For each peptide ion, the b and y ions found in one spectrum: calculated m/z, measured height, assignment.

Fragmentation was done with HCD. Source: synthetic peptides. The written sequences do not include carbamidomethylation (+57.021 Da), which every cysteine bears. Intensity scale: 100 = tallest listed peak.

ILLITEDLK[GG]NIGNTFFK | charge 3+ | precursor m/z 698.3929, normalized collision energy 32
147.113, 9 y1
227.175, 100 b2
294.181, 18 y2
340.259, 28 b3
357.184, 2 y6^2
441.250, 10 y3
453.344, 2 b4
542.297, 9 y4
591.817, 7 y9^2
648.359, 6 y10^2
656.340, 8 y5
705.872, 7 y11^2
713.362, 65 y6
770.394, 7 y12^2
798.461, 3 b7
820.918, 28 y13^2
826.446, 20 y7
877.460, 17 y14^2
934.002, 16 y15^2
940.489, 44 y8
990.544, 3 y16^2
1182.627, 18 y9
1267.726, 1 b10
1295.711, 7 y10
1410.738, 9 y11
1539.780, 4 y12
1640.828, 5 y13

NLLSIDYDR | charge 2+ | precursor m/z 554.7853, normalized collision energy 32
175.119, 20 y1
228.134, 43 b2
290.146, 2 y2
341.218, 25 b3
428.250, 2 b4
453.209, 28 y3
568.236, 18 y4
681.320, 19 y5
768.352, 100 y6
881.436, 88 y7

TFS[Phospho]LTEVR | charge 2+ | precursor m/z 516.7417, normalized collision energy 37
175.119, 91 y1
249.123, 31 b2
274.187, 88 y2
403.230, 43 y3
504.278, 100 y4
617.362, 58 y5
784.360, 19 y6

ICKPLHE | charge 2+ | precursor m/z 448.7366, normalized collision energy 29
148.060, 7 y1
274.122, 35 b2
285.119, 65 y2
312.179, 3 y5^2
375.210, 9 b6^2
392.195, 78 y6^2
398.203, 8 y3
495.256, 100 y4
499.270, 8 b4
623.351, 85 y5
783.382, 91 y6

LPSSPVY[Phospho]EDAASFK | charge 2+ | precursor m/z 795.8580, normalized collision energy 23
147.113, 6 y1
211.144, 12 b2
294.181, 4 y2
298.176, 10 b3
381.213, 8 y3
385.208, 25 b4
452.250, 1 y4
523.287, 16 y5
581.329, 4 b6
603.758, 39 y10^2
647.274, 12 y11^2
690.790, 9 y12^2
739.316, 100 y13^2
767.357, 4 y7
824.359, 1 b7
1010.387, 7 y8
1068.429, 10 b9
1109.455, 1 y9
1206.508, 47 y10
1210.503, 2 b11
1293.540, 11 y11
1380.572, 18 y12
1444.603, 1 b13